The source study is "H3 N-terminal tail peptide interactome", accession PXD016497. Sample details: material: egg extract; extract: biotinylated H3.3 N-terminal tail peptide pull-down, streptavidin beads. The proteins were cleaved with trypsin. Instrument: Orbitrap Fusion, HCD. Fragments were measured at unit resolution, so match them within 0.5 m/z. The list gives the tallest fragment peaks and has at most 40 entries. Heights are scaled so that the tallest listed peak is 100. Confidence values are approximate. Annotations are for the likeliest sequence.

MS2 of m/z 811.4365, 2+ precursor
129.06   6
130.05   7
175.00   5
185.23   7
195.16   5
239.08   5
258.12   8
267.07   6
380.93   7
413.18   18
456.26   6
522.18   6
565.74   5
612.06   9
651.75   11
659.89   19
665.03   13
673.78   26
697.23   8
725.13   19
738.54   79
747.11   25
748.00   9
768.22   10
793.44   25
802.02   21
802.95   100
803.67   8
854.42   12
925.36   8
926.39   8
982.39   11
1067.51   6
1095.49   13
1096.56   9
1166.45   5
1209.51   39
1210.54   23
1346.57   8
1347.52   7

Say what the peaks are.
y1-H2O 129.06; y1-NH3 130.05; y3 413.18; b4 456.26; b6 612.06; b13 2+ 673.78; y6 697.23; b14 2+ 738.54; y7 768.22; b8 854.42; b9 925.36; b10 982.39; a11 1067.51; b11 1095.49; b11 13C 1096.56; y11 1166.45; b12 1209.51; b12 13C 1210.54; b13 1346.57; b13 13C 1347.52

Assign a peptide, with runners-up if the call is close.
AIRDGVIEAGINHEK
Est. probability: 0.99

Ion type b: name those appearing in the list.
b4, b6, b8, b9, b10, b11, b12, b13 and b14.